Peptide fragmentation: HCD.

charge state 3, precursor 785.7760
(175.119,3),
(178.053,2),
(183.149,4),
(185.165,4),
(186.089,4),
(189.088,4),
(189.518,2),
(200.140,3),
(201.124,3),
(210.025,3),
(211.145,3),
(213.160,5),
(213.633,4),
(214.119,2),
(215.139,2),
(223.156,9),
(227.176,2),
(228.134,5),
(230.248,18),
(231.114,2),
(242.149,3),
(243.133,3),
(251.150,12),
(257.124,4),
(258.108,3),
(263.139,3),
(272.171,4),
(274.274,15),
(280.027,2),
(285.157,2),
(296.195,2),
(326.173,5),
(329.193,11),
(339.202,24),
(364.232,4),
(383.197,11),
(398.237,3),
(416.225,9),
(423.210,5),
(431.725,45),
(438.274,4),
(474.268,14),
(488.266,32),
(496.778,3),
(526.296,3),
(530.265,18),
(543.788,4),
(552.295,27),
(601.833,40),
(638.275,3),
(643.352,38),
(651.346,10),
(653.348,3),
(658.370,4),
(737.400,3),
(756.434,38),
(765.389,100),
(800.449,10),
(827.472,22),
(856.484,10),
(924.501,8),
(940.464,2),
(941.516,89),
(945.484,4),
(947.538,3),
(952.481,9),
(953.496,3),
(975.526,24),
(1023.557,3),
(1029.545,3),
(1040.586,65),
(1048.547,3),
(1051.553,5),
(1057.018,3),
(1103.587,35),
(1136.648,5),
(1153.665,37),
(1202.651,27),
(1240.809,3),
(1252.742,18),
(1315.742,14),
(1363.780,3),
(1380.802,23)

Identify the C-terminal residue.
R = arginine.

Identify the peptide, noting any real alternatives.
HLLTGENPLQVLVNAIINSGPR
Confidence: confident, 99%

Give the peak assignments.
175.12	y1
272.17	y2
329.19	y3
416.23	y4
530.27	y5
643.35	y6
756.43	y7
827.47	y8
941.52	y9
1040.59	y10
1153.67	y11
1252.74	y12
1380.80	y13
251.15	b2
364.23	b3
651.35	b6
326.17	b6 2+
765.39	b7
383.20	b7 2+
431.73	b8 2+
975.53	b9
488.27	b9 2+
1103.59	b10
552.30	b10 2+
1202.65	b11
601.83	b11 2+
1315.74	b12
658.37	b12 2+
800.45	b15 2+
257.12	y5-NH3 2+
1023.56	y10-NH3
1136.65	y11-NH3
1363.78	y13-NH3
423.21	b8-NH3 2+
543.79	b10-NH3 2+
223.16	a2
183.15	internal PL-CO
185.17	internal VL-CO
186.09	internal NA
200.14	internal QV-CO
211.15	internal PL
213.16	internal VL
214.12	internal VN
215.14	internal LT
227.18	internal LL
228.13	internal QV
242.15	internal LQ
285.16	internal VNA
339.20	internal PLQ
398.24	internal LVNA
438.27	internal PLQV